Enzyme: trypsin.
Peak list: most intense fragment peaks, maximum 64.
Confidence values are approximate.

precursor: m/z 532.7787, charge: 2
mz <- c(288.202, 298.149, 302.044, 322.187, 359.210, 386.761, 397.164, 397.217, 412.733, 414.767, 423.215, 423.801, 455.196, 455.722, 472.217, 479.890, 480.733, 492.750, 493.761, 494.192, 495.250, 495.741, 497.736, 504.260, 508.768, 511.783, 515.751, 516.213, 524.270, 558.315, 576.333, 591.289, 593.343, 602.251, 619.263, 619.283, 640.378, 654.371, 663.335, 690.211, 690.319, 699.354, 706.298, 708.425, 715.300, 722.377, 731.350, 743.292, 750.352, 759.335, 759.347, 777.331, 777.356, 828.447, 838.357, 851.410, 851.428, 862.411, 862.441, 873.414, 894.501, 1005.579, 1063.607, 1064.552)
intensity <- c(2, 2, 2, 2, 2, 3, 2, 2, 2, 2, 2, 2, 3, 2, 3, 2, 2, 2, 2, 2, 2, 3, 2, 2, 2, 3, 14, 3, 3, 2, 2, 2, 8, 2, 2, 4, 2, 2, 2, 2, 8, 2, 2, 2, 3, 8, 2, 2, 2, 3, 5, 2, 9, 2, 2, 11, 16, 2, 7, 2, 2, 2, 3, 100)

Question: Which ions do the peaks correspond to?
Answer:
288.202  y2+
593.343  y5+
722.377  y6+
851.428  y7+
472.217  b3+
619.283  b4+
690.319  b5+
777.356  b6+
455.196  b3-NH3+
602.251  b4-NH3+
759.347  b6-H2O+
873.414  b7-NH3+
591.289  a4+
524.270  p-NH3++
1064.552  p+

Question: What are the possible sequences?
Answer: {"[+57.0215]-REEFASIR": "85%", "other": "15%"}

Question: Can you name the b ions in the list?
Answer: b3, b4, b5 and b6.

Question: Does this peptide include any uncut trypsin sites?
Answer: 1 skipped, after R1.

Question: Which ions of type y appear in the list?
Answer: y2, y5, y6 and y7.